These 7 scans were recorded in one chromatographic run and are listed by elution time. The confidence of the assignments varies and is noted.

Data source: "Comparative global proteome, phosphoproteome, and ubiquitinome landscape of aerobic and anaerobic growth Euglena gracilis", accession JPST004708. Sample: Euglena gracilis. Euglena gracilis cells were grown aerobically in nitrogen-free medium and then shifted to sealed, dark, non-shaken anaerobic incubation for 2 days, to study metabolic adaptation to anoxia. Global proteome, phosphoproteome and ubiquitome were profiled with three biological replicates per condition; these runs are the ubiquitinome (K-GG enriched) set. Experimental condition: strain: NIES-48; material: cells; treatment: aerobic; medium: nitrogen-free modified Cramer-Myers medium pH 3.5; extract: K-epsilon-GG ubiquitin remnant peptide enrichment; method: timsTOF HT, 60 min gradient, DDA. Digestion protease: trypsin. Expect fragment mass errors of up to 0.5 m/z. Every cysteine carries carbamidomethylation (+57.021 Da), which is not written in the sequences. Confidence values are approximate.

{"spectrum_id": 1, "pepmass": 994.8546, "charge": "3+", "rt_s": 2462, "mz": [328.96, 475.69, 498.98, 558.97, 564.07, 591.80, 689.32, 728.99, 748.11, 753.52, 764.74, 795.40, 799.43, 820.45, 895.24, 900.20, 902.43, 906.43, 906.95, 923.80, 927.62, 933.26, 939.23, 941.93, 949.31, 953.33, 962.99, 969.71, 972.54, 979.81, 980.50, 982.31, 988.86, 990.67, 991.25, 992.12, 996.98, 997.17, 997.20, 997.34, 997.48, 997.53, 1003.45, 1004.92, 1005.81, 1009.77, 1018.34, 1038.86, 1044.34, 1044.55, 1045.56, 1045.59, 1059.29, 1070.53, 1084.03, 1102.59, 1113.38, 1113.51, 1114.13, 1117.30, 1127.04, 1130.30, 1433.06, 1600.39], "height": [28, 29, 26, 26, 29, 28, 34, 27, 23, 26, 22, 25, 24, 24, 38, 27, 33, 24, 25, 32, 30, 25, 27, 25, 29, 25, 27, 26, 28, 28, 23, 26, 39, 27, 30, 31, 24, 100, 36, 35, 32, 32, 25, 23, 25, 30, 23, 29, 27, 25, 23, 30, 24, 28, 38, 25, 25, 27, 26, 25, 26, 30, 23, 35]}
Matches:
1. DVNASVATIKTKRTIQFVDWCPTGFK (60%)
Precursor neutral mass: 2981.542 Da
Fragment matches: 895.24 y7; 941.93 y15^2; 1113.51 y18^2; 923.80 y24^3; 328.96 b3; 1044.55 b19^2; 988.86 precursor-18^3

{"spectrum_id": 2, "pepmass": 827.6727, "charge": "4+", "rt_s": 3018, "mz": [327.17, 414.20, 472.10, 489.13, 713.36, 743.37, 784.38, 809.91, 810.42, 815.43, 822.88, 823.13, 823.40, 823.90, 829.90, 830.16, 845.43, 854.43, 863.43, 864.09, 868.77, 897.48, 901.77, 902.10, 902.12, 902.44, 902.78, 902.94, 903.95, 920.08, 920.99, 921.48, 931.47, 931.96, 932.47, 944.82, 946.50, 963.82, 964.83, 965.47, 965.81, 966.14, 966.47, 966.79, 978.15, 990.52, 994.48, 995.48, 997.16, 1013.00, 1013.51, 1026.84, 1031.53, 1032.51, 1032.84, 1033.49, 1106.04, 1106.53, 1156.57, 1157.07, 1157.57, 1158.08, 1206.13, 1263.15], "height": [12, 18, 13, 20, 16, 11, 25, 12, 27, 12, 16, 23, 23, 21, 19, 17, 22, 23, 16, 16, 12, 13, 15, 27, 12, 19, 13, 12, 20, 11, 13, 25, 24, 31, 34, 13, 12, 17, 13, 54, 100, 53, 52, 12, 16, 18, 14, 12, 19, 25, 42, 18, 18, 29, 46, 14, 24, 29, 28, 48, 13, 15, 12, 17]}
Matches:
1. IVNSPCILVTGEYGWSANMERIMKAQALR (90%)
Backbone bonds with an ion: 10 of 28
Precursor neutral mass: 3306.662 Da
Fragment matches: 810.42 y14^2; 931.96 y16^2; 1013.51 y17^2; 1106.53 y19^2; 1156.57 y20^2; 1206.13 y21^2; 965.81 y25^3; 1032.84 y27^3; 327.17 b3; 414.20 b4; 784.38 b7; 897.48 b8; 845.43 b15^2; 823.40 precursor-18^4

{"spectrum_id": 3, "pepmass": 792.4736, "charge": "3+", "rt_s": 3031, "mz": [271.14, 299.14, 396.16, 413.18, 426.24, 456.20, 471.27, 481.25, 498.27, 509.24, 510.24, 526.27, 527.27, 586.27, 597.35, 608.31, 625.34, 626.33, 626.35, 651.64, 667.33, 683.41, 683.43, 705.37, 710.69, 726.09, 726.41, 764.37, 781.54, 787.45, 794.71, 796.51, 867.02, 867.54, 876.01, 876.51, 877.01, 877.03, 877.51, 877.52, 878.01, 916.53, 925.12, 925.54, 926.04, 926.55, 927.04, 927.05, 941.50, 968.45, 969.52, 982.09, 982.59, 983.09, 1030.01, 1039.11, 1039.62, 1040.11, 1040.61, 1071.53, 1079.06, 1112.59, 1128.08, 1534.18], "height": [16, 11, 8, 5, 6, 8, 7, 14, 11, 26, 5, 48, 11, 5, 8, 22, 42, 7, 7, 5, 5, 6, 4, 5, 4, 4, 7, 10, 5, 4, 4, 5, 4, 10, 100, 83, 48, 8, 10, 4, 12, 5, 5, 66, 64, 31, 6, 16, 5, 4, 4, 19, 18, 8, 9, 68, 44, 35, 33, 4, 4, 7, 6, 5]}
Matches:
1. AGAVNIVPTSTGAAKAVALVLPNLK (90%)
Backbone bonds with an ion: 8 of 24
Precursor neutral mass: 2374.399 Da
Fragment matches: 471.27 y4; 683.41 y6; 796.51 y7; 867.54 y8; 876.01 y18^2; 925.54 y19^2; 982.09 y20^2; 1039.11 y21^2; 299.14 b4; 413.18 b5; 526.27 b6; 625.34 b7; 867.02 y18-18^2; 916.53 y19-18^2; 1030.01 y21-18^2; 396.16 b5-17; 509.24 b6-17; 608.31 b7-17; 781.54 b18-18^2; 271.14 a4; 498.27 a6; 510.24 b6-17+i; 527.27 b6+i; 626.33 b7+i

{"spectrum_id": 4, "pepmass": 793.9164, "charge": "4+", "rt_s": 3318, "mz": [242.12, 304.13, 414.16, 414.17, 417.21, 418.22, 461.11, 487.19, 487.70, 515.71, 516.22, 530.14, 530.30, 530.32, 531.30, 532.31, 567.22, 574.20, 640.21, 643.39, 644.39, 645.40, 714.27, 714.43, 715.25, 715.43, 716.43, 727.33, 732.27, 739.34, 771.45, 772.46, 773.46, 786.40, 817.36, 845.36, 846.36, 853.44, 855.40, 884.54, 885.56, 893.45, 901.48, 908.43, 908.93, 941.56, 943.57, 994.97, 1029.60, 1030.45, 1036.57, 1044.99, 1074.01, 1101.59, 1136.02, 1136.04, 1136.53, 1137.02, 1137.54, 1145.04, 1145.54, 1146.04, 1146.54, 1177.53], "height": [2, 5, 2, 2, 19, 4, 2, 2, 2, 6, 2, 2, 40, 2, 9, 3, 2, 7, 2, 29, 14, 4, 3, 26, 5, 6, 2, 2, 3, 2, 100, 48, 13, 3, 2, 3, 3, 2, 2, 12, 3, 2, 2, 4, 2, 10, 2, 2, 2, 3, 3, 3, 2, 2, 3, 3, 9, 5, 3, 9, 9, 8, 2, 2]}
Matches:
1. LADNCTGLQGFLAFHAVGGGTGSGLGALLLER (99%)
Backbone bonds with an ion: 15 of 31
Precursor neutral mass: 3171.636 Da
Fragment matches: 304.13 y2; 417.21 y3; 530.30 y4; 643.39 y5; 714.43 y6; 771.45 y7; 884.54 y8; 941.56 y9; 414.17 b4; 574.20 b5; 732.27 b7; 845.36 b8; 1030.45 b10; 1177.53 b11; 908.43 b17^2; 1145.04 b24^2; 714.27 b7-18; 817.36 a8; 1136.53 b24-17^2 or b24-18^2; 418.22 y3+i; 644.39 y5+i; 772.46 y7+i; 885.56 y8+i

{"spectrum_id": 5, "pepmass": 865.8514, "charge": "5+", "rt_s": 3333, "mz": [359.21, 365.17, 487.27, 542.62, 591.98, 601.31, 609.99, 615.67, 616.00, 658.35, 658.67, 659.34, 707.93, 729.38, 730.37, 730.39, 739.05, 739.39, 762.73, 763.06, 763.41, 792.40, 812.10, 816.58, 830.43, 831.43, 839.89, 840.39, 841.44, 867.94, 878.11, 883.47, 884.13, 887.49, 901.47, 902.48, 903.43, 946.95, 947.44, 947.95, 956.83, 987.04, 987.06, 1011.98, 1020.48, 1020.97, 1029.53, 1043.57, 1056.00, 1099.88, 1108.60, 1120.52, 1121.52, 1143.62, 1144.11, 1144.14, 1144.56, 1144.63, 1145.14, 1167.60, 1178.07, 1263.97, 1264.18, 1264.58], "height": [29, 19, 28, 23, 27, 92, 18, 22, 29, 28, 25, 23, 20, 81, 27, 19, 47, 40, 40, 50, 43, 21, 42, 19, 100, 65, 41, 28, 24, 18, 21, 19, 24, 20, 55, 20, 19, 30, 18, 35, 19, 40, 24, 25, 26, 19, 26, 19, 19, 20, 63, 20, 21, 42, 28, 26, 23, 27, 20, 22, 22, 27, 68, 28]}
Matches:
1. AM[+15.9949]KQVAGKLKLELAQFAELEAFSQFASDLDQATQNQLAR (99%)
Backbone bonds with an ion: 12 of 38
Precursor neutral mass: 4324.221 Da
Fragment matches: 359.21 y3; 487.27 y4; 601.31 y5; 729.38 y6; 365.17 y6^2; 901.47 y8; 1029.53 y9; 1144.56 y10; 946.95 y17^2; 1020.48 y18^2; 1056.00 y19^2; 1120.52 y20^2; 987.04 b18^2; 1108.60 b20^2; 739.05 b20^3; 1143.62 b21^2; 763.06 b21^3; 812.10 b22^3; 830.43 y7 or b8; 883.47 y8-18 or b24^3; 1043.57 b19^2 or a10; 730.37 y6+i; 902.48 y8+i

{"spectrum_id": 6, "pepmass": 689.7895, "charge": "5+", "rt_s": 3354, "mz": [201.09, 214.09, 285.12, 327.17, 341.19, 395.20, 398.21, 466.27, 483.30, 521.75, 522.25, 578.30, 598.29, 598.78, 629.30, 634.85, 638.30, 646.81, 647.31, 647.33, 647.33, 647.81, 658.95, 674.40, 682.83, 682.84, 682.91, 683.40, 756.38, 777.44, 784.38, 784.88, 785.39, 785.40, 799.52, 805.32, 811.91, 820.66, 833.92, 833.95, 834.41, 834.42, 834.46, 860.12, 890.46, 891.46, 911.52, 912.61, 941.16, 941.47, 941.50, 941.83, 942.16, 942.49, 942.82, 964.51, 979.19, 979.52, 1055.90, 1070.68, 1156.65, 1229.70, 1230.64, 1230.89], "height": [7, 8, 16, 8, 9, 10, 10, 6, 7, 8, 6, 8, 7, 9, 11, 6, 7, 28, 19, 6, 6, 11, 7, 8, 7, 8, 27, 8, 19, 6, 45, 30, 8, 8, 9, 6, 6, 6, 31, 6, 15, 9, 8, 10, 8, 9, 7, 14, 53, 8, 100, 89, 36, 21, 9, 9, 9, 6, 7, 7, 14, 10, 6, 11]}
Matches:
1. LAVNLIPFPRLHFFLVGFAPLTSRGSQQYR (90%)
Backbone bonds with an ion: 10 of 29
Precursor neutral mass: 3443.911 Da
Fragment matches: 466.27 y3; 341.19 y5^2; 598.29 y10^2; 646.81 y11^2; 784.38 y14^2; 833.92 y15^2; 860.12 y22^3; 941.50 y24^3; 979.19 y25^3; 398.21 b4; 890.46 y16^2 or b15^2; 964.51 y8-17 or y17^2

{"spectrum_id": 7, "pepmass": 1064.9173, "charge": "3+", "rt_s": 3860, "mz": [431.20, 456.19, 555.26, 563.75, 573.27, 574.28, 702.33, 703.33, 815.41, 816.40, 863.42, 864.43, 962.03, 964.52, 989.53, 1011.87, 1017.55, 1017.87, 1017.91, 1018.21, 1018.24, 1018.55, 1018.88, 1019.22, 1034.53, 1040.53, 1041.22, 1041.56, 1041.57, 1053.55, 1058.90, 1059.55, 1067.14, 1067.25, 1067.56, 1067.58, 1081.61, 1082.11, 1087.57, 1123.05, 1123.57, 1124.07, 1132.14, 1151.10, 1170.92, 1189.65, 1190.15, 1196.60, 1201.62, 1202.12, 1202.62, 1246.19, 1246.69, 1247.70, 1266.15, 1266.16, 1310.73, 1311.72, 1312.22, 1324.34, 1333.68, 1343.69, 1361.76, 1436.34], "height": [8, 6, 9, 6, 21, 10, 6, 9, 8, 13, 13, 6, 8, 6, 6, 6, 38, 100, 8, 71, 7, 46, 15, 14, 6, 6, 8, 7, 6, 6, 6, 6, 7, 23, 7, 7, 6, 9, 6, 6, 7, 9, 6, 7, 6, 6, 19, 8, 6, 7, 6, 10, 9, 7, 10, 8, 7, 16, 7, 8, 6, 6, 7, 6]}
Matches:
1. AAPSFVELDTQLSIFETGIKVVDLLAPYR (90%)
Backbone bonds with an ion: 9 of 28
Precursor neutral mass: 3191.730 Da
Fragment matches: 1343.69 y12; 1017.55 y18^2; 1082.11 y19^2; 1132.14 y20^2; 1189.65 y21^2; 1246.19 y22^2; 1310.73 y23^2; 1041.22 y28^3; 573.27 b6; 702.33 b7; 815.41 b8; 1124.07 b21^2; 456.19 b5-18; 555.26 b6-18; 574.28 b6+i